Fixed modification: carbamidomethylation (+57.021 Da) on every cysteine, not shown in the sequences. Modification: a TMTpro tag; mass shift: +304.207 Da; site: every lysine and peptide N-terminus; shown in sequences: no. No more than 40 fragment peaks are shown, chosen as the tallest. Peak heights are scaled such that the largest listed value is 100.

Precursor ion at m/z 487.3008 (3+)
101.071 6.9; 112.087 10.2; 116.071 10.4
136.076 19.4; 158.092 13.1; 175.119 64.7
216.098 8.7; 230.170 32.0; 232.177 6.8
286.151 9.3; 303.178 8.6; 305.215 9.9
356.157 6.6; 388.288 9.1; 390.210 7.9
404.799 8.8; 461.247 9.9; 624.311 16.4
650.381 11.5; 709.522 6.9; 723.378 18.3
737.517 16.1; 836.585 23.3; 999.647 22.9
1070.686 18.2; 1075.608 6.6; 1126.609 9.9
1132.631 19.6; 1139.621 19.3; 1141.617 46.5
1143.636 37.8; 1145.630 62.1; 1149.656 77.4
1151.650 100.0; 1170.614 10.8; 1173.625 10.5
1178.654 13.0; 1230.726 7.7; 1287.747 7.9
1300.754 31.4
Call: KVYASQR - very high
Elemental formula: C53[13C]14H112N14[15N]4O17 | Theoretical neutral mass: 1458.8804 Da | Mass error: +0.1 ppm | Cleavages seen: 6 of 6 | Neutral mass: 1458.881 Da | Order not shown by the fragments: none
Peak assignments:
* 175.119 = y1+
* 836.585 = b2+
* 999.647 = b3+
* 136.076 = immonium Y
* 723.378 = y6+
* 1070.686 = b4+
* 624.311 = y5+
* 737.517 = b1+
* 158.092 = y1-NH3+
* 112.087 = immonium R-NH3
* 461.247 = y4+
* 305.215 = tag ion
* 286.151 = y2-NH3+
* 303.178 = y2+
* 390.210 = y3+
* 101.071 = immonium Q
* 709.522 = a1+

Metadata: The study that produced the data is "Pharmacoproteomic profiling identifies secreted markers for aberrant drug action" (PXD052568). Taxon: Homo sapiens. Sample details: strain: HepaRG. The peptides result from digestion with trypsin.